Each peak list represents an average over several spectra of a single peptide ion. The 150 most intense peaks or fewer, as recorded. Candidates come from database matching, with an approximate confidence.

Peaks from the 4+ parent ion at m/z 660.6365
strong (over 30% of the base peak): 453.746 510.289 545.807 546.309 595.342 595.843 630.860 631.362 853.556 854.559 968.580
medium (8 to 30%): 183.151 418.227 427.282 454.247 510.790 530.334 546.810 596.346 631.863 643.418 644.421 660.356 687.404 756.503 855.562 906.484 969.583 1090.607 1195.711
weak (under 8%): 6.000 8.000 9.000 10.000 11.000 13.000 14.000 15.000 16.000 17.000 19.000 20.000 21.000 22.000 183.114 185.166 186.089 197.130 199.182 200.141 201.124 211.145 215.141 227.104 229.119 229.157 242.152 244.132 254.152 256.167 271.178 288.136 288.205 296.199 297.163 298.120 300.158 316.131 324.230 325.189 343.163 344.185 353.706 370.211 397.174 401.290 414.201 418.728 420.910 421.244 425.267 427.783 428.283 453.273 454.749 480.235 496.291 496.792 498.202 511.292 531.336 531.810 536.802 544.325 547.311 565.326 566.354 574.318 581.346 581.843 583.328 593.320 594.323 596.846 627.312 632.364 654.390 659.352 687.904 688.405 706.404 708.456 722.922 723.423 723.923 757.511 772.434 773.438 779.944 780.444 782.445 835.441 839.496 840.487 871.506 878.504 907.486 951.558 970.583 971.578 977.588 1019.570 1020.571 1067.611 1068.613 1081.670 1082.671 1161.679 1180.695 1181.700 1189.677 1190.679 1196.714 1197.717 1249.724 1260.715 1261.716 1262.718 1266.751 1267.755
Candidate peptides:
#1 DRAHILEALAVALANIDPIIELIR (firm, 99%)
Mods: none
Monoisotopic mass: 2638.5170 Da
Protein's organism: Escherichia coli
Order taken from the database: D1-H4, I23-R24
Annotated peaks:
ion	m/z
int. PI-CO	183.151
int. AN	186.089
int. ID-CO	201.124
int. PI	211.145
int. ID	229.119
int. AVA	242.152
int. ALA	256.167
y2-NH3	271.178
y2	288.205
b5 2+	297.163
int. PII	324.230
int. NID	343.163
b6 2+	353.706
int. ALAN	370.211
y3	401.290
int. ANID	414.201
b7 2+	418.227
b7 2+ 13C	418.728
b12 3+	420.910
b12 3+ 13C	421.244
y7 2+	427.282
y7 2+ 13C	427.783
y7 2+ 13C2	428.283
int. PIIE	453.273
b8 2+	453.746
b8 2+ 13C	454.247
b8 2+ 13C2	454.749
b4	480.235
b9 2+	510.289
b9 2+ 13C	510.790
b9 2+ 13C2	511.292
y4	530.334
y4 13C	531.336
b10-H2O 2+	536.802
b10 2+	545.807
b10 2+ 13C	546.309
b10 2+ 13C2	546.810
b10 2+ 13C3	547.311
a5	565.326
int. PIIEL	566.354
b5	593.320
b5 13C	594.323
b11 2+	595.342
b11 2+ 13C	595.843
b11 2+ 13C2	596.346
b11 2+ 13C3	596.846
b12 2+	630.860
b12 2+ 13C	631.362
b12 2+ 13C2	631.863
b12 2+ 13C3	632.364
y5	643.418
y5 13C	644.421
b13 2+	687.404
b13 2+ 13C	687.904
b13 2+ 13C2	688.405
b6	706.404
b14 2+	722.922
b14 2+ 13C	723.423
b14 2+ 13C2	723.923
y6	756.503
y6 13C	757.511
b15 2+	779.944
b15 2+ 13C	780.444
b7	835.441
y7	853.556
y7 13C	854.559
y7 13C2	855.562
b8	906.484
b8 13C	907.486
y8-NH3	951.558
y8	968.580
y8 13C	969.583
y8 13C2	970.583
y8 13C3	971.578
b9	1019.570
b9 13C	1020.571
y9	1081.670
y9 13C	1082.671
b10	1090.607
a11	1161.679
b11	1189.677
b11 13C	1190.679
y10	1195.711
y10 13C	1196.714
y10 13C2	1197.717
y11-NH3	1249.724
b12	1260.715
b12 13C	1261.716
b12 13C2	1262.718
y11	1266.751
y11 13C	1267.755

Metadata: The sample derives from Escherichia coli. How were the ions fragmented? By HCD.